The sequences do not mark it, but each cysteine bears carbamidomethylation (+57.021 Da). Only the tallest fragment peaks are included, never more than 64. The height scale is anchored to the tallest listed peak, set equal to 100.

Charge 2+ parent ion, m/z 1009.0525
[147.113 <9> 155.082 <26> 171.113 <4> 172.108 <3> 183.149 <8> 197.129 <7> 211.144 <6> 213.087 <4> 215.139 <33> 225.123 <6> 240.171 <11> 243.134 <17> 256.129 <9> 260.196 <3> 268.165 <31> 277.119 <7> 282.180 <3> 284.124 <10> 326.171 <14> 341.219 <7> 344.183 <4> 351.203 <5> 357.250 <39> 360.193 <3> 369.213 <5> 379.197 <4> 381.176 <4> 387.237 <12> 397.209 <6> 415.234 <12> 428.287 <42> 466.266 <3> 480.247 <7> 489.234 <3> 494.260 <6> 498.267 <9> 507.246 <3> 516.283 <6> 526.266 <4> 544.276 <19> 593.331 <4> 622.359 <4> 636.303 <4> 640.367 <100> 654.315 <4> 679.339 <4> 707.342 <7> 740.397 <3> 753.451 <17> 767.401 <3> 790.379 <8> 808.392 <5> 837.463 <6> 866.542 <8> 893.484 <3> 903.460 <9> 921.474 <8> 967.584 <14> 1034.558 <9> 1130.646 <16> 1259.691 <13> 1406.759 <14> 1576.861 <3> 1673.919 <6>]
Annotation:
640.367 → y6
428.287 → y4
357.250 → y3
215.139 → a2
268.165 → int PGL
155.082 → int PG
544.276 → int PGLFE
243.134 → b2
753.451 → y7
1130.646 → y10
326.171 → b3-H2O
1406.759 → y12
967.584 → y9
1259.691 → y11
415.234 → int PGLF
284.124 → int PDA
147.113 → y1
256.129 → int TPG
866.542 → y8
183.149 → int IP-CO
277.119 → int FE
480.247 → b5-H2O
707.342 → int PGLFEY
397.209 → int IPDA
494.260 → int PDAPI
1673.919 → y15
837.463 → y15++
211.144 → int IP
225.123 → b2-H2O
369.213 → int ITPG
381.176 → int PDAP
344.183 → b3
171.113 → int GL
593.331 → b6-H2O
622.359 → y6-H2O
213.087 → int PD
282.180 → int API
740.397 → b7-H2O
1576.861 → y14
507.246 → int EYTL
260.196 → y2
Peptide candidates:
#1 EITPGLFEYTLIPDAPIK (very high, 99%)
Mods: none
Calculated monoisotopic mass: 2016.0819 Da
Species: Caenorhabditis elegans
Measured neutral mass: 2016.090 Da
Order not shown by the fragments: E1-I2, G5-L6, P13-D14

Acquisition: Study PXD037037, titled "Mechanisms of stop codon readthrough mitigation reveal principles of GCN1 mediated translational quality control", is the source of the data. Species in the dataset: Caenorhabditis elegans and Homo sapiens. Cleavage enzyme: trypsin. Mass spectrometer Q Exactive HF, fragmentation HCD.